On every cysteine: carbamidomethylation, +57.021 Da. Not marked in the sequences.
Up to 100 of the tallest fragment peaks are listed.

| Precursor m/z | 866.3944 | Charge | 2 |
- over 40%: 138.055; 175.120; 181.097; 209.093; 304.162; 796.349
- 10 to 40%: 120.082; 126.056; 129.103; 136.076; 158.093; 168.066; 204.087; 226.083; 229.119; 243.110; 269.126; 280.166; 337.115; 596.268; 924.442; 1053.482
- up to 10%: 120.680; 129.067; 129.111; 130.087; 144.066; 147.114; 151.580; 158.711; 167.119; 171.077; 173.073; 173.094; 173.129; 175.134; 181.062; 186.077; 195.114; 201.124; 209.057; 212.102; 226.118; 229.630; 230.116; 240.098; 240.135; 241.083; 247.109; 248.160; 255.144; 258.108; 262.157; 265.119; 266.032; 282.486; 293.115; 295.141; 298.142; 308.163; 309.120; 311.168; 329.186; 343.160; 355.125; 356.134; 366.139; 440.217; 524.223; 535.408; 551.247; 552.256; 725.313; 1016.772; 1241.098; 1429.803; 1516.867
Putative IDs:
1. (-17.03)-QPVENQEKAEYEER | 0.99
Modifications: cyclisation to pyroglutamate on the N-terminus
Calculated mass: 1730.7748 Da
Cleavages seen: 10 of 13
Organism: Homo sapiens
Observed mass: 1730.774 Da
Order not shown by the fragments: Q1-P2, E4-N5, Y11-E12
Fragment annotation: imm(Y) = 136.076, y1-NH3 = 158.093, y1 = 175.120, a2 = 181.097, VE-CO internal = 201.124, b2 = 209.093, VE internal = 229.119, QE-CO internal = 230.116, QE-H2O internal = 240.098, NQ internal = 243.110, QE internal = 258.108, EY-CO internal = 265.119, a3 = 280.166, EY internal = 293.115, y2 = 304.162, b3 = 308.163, VEN internal = 343.160, PVEN internal = 440.217, b5 = 551.247, y4 = 596.268, y5 = 725.313, y6 = 796.349, y7 = 924.442, y8 = 1053.482

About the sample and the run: The sample was taken from Homo sapiens. Sample conditions: material: urinary exosomes. The peptides come from proteins digested with trypsin. Precursors were fragmented using HCD.